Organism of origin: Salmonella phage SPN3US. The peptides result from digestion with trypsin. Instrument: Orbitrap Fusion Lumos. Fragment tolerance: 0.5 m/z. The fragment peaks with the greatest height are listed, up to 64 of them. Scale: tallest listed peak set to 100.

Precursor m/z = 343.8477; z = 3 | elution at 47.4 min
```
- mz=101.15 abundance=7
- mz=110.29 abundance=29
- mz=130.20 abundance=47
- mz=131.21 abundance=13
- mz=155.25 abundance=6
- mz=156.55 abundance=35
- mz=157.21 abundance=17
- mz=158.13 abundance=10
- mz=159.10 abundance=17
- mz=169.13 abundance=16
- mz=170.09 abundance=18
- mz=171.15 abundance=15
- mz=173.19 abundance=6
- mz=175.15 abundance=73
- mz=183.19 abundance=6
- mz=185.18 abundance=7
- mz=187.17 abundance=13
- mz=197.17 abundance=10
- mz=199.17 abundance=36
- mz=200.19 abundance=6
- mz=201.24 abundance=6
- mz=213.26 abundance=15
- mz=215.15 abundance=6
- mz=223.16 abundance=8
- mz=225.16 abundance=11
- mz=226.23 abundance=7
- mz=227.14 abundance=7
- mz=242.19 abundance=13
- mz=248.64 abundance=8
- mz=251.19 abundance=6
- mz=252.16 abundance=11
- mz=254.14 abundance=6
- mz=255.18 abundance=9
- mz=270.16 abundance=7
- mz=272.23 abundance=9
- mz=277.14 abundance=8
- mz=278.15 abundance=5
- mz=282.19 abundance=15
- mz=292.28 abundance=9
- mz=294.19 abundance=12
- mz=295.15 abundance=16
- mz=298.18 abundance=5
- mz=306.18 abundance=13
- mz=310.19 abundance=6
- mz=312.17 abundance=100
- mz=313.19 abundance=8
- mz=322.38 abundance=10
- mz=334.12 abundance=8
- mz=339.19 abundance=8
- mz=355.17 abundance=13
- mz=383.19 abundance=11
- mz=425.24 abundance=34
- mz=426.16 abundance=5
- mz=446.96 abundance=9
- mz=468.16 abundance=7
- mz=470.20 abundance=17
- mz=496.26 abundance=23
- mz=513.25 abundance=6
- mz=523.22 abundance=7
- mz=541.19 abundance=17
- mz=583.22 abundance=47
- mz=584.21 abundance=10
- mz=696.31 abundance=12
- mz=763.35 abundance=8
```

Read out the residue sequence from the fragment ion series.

With a charge of 3+, the precursor at m/z 343.8477 amounts to 1028.521 Da as a neutral molecule.

y ladder, read from the C-terminal end, beginning with water plus a proton (19.018):
y1 175.15: +156.13 = R
y2 312.17: +137.02 = H
y3 425.24: +113.07 = L/I
y4 496.26: +71.02 = A
y5 583.22: +86.96 = S
y6 696.31: +113.09 = L/I
Spacing between the final y ion and MH+: 333.22 = a gap consistent with F + W, or M(+15.99) + W

Sequence with mass gaps: [333.22 Da]LSALHR. Read L as L or I.

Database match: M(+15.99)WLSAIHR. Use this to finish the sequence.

M(+15.99)W weighs 333.115, for the gap of 333.22.
Peptide mass: 1028.523 Da (calculated).

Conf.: confident
Assignments: 156.55 = y2²⁺, 159.10 = imm. W, 175.15 = y1, 213.26 = y3²⁺, 248.64 = y4²⁺, 292.28 = y5²⁺, 294.19 = y2-H2O or b5-H2O²⁺, 295.15 = y2-NH3 or y7³⁺, 306.18 = a2, 312.17 = y2, 334.12 = b2, 425.24 = y3, 426.16 = y3 isotope, 496.26 = y4, 583.22 = y5, 584.21 = y5 isotope, 696.31 = y6